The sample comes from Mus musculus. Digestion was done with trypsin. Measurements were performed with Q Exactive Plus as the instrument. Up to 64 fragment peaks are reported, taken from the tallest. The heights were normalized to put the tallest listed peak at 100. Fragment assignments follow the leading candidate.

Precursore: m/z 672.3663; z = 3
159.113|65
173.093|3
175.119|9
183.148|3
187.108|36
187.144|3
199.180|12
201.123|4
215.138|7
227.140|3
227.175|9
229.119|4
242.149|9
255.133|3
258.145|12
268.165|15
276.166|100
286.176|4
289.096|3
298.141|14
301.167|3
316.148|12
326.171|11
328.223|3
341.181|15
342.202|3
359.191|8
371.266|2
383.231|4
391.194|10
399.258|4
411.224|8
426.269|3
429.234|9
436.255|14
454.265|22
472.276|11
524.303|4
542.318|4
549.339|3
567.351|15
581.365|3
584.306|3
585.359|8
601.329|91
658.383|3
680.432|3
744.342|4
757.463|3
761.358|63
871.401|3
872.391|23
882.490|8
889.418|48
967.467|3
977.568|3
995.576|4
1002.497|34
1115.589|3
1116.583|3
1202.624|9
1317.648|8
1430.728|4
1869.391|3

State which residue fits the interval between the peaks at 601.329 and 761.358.
Difference 160.029, in line with cysteine (C) with carbamidomethylation (residue mass 160.031).

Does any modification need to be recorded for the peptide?
Yes, the peptide is modified: carbamidomethylation on C13.

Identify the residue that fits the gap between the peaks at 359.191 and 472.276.
Delta = 113.085; match: leucine or isoleucine (L/I) (residue mass 113.084).

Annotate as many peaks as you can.
175.119 [y1], 276.166 [y2], 391.194 [y3], 601.329 [y5], 301.167 [y5^2], 761.358 [y6], 889.418 [y7], 1002.497 [y8], 1115.589 [y9], 1202.624 [y10], 1317.648 [y11], 1430.728 [y12], 187.108 [b2], 258.145 [b3], 359.191 [b4], 472.276 [b5], 585.359 [b6], 584.306 [y5-NH3], 871.401 [y7-H2O], 872.391 [y7-NH3], 341.181 [b4-H2O], 454.265 [b5-H2O], 567.351 [b6-H2O], 680.432 [b7-H2O], 882.490 [b9-H2O], 995.576 [b10-H2O], 159.113 [a2], 173.093 [int(AT)], 187.144 [int(TL-CO)], 199.180 [int(LI-CO)], 201.123 [int(SL)], 215.138 [int(TL)], 227.175 [int(LI)], 229.119 [int(LD)], 242.149 [int(LQ)], 268.165 [int(ATL-H2O)], 286.176 [int(ATL)], 289.096 [int(QC[Carbamidomethyl])], 298.141 [int(LDS-H2O)], 316.148 [int(LDS)], 326.171 [int(PID)], 328.223 [int(TLI)], 342.202 [int(ILD)], 399.258 [int(ATLI)], 429.234 [int(ILDS)], 1116.583 [y9 M+1]

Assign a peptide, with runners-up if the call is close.
- SVATLILDSLLQC[Carbamidomethyl]PIDTR (99%)

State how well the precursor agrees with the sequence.
The error is +0.1 ppm, given a calculated m/z of 672.3662.

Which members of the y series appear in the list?
y1, y2, y3, y5, y6, y7, y8, y9, y10, y11 and y12.